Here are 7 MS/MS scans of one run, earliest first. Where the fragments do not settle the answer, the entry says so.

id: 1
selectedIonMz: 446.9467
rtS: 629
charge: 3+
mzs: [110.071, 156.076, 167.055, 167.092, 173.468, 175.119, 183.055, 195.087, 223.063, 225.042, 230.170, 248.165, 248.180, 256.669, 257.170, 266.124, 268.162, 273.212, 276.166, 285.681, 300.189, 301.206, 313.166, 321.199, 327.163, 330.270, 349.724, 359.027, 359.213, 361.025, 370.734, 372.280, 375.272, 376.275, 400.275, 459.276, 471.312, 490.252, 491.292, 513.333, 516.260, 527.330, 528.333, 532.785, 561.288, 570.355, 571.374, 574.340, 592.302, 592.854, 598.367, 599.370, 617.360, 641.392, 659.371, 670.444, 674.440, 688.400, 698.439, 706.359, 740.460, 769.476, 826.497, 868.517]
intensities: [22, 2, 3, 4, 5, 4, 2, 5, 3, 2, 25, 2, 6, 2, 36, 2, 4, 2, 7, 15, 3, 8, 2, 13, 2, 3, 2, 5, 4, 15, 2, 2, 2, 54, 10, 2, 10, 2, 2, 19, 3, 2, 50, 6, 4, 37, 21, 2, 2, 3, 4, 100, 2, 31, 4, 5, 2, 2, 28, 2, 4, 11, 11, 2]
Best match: [+229.1629]-AVAGAVAGHK[+229.1629]
Confidence: 99%
Cleavages seen: 9 of 9 | Observed mass: 1337.818 Da
Peaks accounted for: 376.275 y1; 513.333 y2; 257.170 y2++; 570.355 y3; 285.681 y3++; 641.392 y4; 321.199 y4++; 740.460 y5; 370.734 y5++; 868.517 y7; 301.206 b1; 400.275 b2; 471.312 b3; 528.333 b4; 599.370 b5; 698.439 b6; 769.476 b7; 826.497 b8; 273.212 a1; 372.280 a2; 571.374 a5; 670.444 a6; 167.092 internal GH-CO; 195.087 internal GH; 266.124 internal AGH; 110.071 imm H; 230.170 tag ion

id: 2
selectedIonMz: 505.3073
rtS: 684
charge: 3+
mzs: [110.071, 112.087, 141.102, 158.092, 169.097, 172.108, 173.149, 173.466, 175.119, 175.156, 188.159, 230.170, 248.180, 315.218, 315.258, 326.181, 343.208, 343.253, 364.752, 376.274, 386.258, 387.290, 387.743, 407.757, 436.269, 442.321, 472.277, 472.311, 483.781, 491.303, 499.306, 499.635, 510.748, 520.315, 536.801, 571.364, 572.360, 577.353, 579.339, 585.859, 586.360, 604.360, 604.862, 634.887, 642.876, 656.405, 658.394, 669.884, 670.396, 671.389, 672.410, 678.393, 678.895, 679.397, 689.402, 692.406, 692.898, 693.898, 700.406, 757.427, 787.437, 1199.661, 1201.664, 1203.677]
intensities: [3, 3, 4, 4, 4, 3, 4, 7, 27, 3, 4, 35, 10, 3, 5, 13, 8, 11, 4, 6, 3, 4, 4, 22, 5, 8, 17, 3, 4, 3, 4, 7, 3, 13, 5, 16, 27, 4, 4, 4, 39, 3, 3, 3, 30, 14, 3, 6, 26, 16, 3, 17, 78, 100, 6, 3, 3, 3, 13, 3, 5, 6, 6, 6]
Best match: [+229.1629]-LVEE[+57.0215]GK[+229.1629]PAR
Confidence: 30%
Observed mass: 1512.900 Da
Peaks accounted for: 175.119 y1; 343.208 y3; 172.108 y3++; 472.277 y6++; 536.801 y7++; 343.253 b1; 442.321 b2; 571.364 b3; 757.427 b4; 586.360 b6++; 634.887 b7++; 670.396 b8++; 158.092 y1-NH3; 326.181 y3-NH3; 577.353 b6-H2O++; 315.258 a1; 499.306 prec-H2O+++; 499.635 prec-NH3+++; 112.087 imm R-NH3; 230.170 tag ion

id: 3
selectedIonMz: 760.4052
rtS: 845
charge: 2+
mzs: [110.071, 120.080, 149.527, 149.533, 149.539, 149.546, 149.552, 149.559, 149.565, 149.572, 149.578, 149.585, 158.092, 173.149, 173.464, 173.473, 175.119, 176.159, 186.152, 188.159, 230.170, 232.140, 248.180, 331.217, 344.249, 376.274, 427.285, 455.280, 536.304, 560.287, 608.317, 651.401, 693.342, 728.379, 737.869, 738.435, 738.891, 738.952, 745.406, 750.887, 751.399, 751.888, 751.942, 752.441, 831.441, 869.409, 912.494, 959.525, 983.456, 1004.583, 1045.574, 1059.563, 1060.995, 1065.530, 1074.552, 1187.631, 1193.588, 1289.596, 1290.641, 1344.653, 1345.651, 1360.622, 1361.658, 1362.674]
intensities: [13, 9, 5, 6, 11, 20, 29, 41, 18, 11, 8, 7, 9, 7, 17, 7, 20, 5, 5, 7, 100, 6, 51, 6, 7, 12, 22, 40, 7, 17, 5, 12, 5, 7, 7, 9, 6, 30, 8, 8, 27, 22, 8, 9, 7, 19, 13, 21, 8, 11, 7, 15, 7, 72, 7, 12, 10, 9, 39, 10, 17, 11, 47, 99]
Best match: [+229.1629]-SQDSIAAAGGSIGR isolated at M+1
Confidence: 70%
Observed mass: 1518.796 Da (M+1 peak)
Peaks accounted for: 175.119 y1; 232.140 y2; 959.525 y11; 1074.552 y12; 560.287 b3; 831.441 b6; 158.092 y1-NH3; 751.399 prec-NH3++; 230.170 tag ion

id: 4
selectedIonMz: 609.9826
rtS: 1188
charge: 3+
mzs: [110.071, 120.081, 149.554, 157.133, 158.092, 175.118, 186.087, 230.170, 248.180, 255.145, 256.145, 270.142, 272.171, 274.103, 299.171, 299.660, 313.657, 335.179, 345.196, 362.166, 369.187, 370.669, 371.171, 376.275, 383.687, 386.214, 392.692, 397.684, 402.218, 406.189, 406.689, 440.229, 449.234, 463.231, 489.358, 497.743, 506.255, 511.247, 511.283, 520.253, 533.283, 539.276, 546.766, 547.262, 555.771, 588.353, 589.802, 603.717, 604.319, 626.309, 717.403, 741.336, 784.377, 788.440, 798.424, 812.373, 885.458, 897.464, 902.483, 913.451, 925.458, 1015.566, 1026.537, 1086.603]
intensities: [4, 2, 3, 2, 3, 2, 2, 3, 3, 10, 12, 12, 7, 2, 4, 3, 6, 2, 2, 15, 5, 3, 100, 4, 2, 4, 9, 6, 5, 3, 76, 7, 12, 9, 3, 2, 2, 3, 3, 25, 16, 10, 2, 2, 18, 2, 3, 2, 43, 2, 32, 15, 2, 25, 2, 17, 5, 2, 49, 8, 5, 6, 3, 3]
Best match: [+229.1629]-DGHSDAINALAFNPR isolated at M+1
Confidence: 99%
Cleavages seen: 14 of 14 | Observed mass: 1826.926 Da (M+1 peak)
Peaks accounted for: 175.118 y1; 272.171 y2; 386.214 y3; 533.283 y4; 604.319 y5; 717.403 y6; 788.440 y7; 902.483 y8; 1015.566 y9; 1086.603 y10; 345.196 b1; 402.218 b2; 539.276 b3; 270.142 b3++; 626.309 b4; 313.657 b4++; 741.336 b5; 371.171 b5++; 812.373 b6; 406.689 b6++; 925.458 b7; 463.231 b7++; 520.253 b8++; 555.771 b9++; 158.092 y1-NH3; 255.145 y2-NH3; 369.187 y3-NH3; 885.458 y8-NH3; 362.166 b5-H2O++; 397.684 b6-H2O++; 511.247 b8-H2O++; 546.766 b9-H2O++; 547.262 b9-NH3++; 511.283 a3; 784.377 a6; 897.464 a7; 186.087 internal NA; 274.103 internal SDA; 299.171 internal AIN; 110.071 imm H; 120.081 imm F; 230.170 tag ion

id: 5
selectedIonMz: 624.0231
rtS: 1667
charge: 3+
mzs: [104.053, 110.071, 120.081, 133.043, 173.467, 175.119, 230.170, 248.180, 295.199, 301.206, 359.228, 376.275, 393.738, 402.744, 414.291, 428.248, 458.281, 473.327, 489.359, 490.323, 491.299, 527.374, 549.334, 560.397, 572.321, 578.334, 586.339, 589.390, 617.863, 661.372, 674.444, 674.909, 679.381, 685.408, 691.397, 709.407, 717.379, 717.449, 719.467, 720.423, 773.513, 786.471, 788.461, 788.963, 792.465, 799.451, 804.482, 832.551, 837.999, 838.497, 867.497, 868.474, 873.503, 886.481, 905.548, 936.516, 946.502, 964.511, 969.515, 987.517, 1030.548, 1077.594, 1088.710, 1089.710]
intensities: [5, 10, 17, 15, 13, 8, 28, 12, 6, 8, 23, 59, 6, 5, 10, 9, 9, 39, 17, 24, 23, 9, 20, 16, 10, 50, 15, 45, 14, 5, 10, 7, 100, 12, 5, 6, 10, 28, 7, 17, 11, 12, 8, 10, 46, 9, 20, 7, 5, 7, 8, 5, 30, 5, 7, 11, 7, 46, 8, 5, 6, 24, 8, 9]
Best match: [+229.1629]-FLVQSC[+57.0215]IITSDK[+229.1629] isolated at M+1
Confidence: 99%
Cleavages seen: 10 of 11 | Observed mass: 1869.047 Da (M+1 peak)
Peaks accounted for: 376.275 y1; 491.299 y2; 578.334 y3; 679.381 y4; 792.465 y5; 905.548 y6; 490.323 b2; 589.390 b3; 717.449 b4; 804.482 b5; 964.511 b6; 1077.594 b7; 661.372 y4-H2O; 786.471 b5-H2O; 946.502 b6-H2O; 936.516 a6; 428.248 internal LVQS; 120.081 imm F; 133.043 imm C(cam); 230.170 tag ion

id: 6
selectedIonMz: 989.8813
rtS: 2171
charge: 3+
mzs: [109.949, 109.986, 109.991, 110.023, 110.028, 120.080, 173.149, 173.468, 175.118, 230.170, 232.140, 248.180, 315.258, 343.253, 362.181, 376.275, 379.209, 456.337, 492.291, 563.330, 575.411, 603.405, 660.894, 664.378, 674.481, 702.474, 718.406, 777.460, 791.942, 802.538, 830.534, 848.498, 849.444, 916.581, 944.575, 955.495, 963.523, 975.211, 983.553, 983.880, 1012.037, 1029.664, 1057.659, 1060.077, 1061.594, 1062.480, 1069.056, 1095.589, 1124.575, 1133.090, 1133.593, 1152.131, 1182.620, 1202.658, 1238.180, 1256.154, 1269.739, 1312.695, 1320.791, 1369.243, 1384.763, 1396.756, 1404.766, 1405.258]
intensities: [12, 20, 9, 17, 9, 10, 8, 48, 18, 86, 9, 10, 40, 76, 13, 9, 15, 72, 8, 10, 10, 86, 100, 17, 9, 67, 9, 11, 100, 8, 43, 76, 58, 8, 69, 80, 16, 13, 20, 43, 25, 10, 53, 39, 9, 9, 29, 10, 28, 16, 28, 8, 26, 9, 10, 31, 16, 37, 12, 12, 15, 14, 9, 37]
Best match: [+229.1629]-ILFVQNLPDDFDK[+229.1629]DALTAIFGR isolated at M+1
Confidence: 99%
Cleavages seen: 20 of 21 | Observed mass: 2966.622 Da (M+1 peak)
Peaks accounted for: 175.118 y1; 232.140 y2; 379.209 y3; 492.291 y4; 563.330 y5; 664.378 y6; 777.460 y7; 848.498 y8; 963.523 y9; 1320.791 y10; 660.894 y10++; 718.406 y11++; 791.942 y12++; 955.495 y15++; 1012.037 y16++; 1069.056 y17++; 1133.090 y18++; 1182.620 y19++; 1256.154 y20++; 1312.695 y21++; 343.253 b1; 456.337 b2; 603.405 b3; 702.474 b4; 830.534 b5; 944.575 b6; 1057.659 b7; 1269.739 b9; 1384.763 b10; 1060.077 b14++; 1095.589 b15++; 1152.131 b16++; 1202.658 b17++; 1238.180 b18++; 1396.756 b21++; 362.181 y3-NH3; 1124.575 y18-NH3++; 315.258 a1; 575.411 a3; 674.481 a4; 802.538 a5; 916.581 a6; 1029.664 a7; 983.553 prec-H2O+++; 983.880 prec-NH3+++; 120.080 imm F; 230.170 tag ion; 1133.593 y18++ isotope

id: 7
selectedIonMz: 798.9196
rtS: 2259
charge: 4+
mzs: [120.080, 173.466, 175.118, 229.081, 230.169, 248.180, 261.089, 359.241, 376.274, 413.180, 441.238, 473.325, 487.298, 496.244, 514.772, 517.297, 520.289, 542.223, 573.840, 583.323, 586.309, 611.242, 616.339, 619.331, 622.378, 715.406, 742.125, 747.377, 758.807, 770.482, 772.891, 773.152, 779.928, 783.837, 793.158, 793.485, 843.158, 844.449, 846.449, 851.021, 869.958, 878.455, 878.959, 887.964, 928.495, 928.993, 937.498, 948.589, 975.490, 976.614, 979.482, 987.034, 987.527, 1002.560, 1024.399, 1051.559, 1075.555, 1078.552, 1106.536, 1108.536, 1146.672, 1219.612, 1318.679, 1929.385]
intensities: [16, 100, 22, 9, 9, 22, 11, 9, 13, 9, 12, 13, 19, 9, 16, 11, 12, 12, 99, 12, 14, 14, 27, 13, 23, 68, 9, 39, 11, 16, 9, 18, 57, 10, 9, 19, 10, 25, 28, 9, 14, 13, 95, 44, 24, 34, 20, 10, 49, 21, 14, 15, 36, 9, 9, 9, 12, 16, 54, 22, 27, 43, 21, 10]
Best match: [+229.1629]-K[+229.1629]ESETLPWEESVVIMEVMEQALR isolated at M+1
Confidence: 99%
Cleavages seen: 16 of 22 | Observed mass: 3191.649 Da (M+1 peak)
Peaks accounted for: 175.118 y1; 359.241 y3; 487.298 y4; 616.339 y5; 747.377 y6; 846.449 y7; 975.490 y8; 1106.536 y9; 1219.612 y10; 1318.679 y11; 517.297 b5++; 1146.672 b6; 573.840 b6++; 715.406 b8++; 779.928 b9++; 844.449 b10++; 887.964 b11++; 937.498 b12++; 987.034 b13++; 878.959 b11-H2O++; 928.495 b12-H2O++; 928.993 b12-NH3++; 261.089 internal ME; 413.180 internal PWE; 542.223 internal PWEE; 230.169 tag ion

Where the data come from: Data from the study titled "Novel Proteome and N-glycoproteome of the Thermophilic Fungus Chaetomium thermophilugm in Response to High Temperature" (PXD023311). The sample under study is from Thermochaetoides thermophila. Conditions of this sample: strain: CGMCC 3.17990; material: mycelium; medium: CCM medium; time: 3 days growth; temperature: 30, 50 and 55 °C mixed in one TMT set; fraction: 18. The proteins were cleaved with trypsin. Note that the data were acquired on Q Exactive Plus with HCD fragmentation.